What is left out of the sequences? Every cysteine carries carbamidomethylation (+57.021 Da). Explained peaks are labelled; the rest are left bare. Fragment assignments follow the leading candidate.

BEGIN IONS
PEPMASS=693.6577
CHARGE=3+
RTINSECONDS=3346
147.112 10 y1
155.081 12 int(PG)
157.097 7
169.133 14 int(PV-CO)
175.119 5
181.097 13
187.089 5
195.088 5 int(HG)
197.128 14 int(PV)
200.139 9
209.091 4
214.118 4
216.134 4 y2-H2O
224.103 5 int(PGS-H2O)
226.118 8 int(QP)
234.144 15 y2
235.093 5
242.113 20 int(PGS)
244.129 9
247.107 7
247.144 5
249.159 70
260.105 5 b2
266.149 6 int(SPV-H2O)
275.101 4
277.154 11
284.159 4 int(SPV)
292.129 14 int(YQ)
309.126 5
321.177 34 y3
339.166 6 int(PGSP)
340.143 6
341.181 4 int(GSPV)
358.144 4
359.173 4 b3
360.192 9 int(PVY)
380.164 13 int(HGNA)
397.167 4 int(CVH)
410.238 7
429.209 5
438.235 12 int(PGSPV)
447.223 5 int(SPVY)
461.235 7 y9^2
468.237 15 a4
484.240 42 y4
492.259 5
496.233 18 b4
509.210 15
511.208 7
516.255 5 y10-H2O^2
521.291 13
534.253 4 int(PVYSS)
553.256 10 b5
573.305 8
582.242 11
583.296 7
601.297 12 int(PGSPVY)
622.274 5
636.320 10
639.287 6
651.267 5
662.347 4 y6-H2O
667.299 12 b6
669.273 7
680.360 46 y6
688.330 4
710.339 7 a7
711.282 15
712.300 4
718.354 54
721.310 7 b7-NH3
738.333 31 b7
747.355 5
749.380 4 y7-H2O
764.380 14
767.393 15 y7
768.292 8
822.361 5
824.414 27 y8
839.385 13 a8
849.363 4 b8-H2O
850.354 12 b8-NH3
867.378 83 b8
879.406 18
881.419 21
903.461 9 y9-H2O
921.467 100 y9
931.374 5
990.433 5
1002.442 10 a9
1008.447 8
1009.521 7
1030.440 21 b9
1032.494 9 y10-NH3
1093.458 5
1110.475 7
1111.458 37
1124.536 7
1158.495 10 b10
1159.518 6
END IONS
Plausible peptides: {"VCVHGNAEYQPGSPVYSSK": "99%"}
Elemental formula: C90H135N25O30S
Monoisotopic mass: 2077.9527 Da
Cleavages seen: 16 of 18
Taxon: Homo sapiens

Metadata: Sample origin: Homo sapiens. Recorded for this sample: material: colon mucosa biopsy; clinical group: rheumatoid arthritis, gastrointestinal healthy; method: label-free LC-MS/MS, Q Exactive Plus, positive DDA. Which fragmentation method? HCD.